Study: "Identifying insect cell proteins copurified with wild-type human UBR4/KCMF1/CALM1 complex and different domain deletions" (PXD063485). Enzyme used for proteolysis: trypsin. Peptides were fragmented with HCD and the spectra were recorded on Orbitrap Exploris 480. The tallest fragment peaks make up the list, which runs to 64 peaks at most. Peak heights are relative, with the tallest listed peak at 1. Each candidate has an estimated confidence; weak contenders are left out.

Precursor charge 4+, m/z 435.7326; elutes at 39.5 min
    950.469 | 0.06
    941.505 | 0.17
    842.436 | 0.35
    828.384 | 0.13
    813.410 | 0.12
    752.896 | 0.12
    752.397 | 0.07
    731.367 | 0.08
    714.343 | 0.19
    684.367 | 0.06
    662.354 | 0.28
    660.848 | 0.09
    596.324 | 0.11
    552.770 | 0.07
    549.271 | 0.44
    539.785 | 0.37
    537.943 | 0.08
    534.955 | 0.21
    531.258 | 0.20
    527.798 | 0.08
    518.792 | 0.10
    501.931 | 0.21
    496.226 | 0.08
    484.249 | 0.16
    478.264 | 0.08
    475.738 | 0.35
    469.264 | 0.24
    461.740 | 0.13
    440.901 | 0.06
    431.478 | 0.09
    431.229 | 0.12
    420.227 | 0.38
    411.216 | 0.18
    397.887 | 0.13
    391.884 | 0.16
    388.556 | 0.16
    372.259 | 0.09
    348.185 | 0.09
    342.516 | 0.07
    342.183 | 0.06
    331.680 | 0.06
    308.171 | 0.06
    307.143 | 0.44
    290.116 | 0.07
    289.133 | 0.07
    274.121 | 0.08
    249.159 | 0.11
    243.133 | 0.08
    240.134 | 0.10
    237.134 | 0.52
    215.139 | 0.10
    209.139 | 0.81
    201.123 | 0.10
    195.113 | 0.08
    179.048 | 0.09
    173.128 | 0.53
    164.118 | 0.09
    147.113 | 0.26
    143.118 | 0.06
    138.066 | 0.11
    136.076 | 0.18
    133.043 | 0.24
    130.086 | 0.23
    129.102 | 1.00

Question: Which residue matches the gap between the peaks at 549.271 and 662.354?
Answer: The spacing comes out at 113.083. That corresponds to leucine or isoleucine (L/I), residue mass 113.084.

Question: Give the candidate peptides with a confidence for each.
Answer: HVAVREEEKLELC(cam)K (prob. 99%)

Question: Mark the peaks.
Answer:
- y1-H2O, 129.102
- y1-NH3, 130.086
- imm. C(cam), 133.043
- y1, 147.113
- a2, 209.139
- internal LE-CO, 215.139
- b2, 237.134
- internal LE, 243.133
- internal LC(cam), 274.121
- y2-H2O, 289.133
- y2-NH3, 290.116
- y2, 307.143
- b3, 308.171
- y5++, 331.680
- b10+++, 397.887
- b7++, 411.216
- y3, 420.227
- parent-H2O++++, 431.229
- parent-NH3++++, 431.478
- b11+++, 440.901
- b8++, 475.738
- y12+++, 501.931
- y4-H2O, 531.258
- y13+++, 534.955
- b9++, 539.785
- y4, 549.271
- b10++, 596.324
- b11++, 660.848
- y5, 662.354
- y12++, 752.397
- y12++ M+1, 752.896
- b8, 950.469

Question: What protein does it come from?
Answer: U5 small nuclear ribonucleoprotein 200 kDa helicase (LOC113505650, A0A7E5WTU0), residues 1029 to 1042.

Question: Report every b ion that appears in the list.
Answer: b2, b3, b7, b8, b9, b10 and b11.

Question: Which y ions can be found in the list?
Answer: y1, y2, y3, y4, y5, y12 and y13.

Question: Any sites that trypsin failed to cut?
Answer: missed=2; after R5 and K9.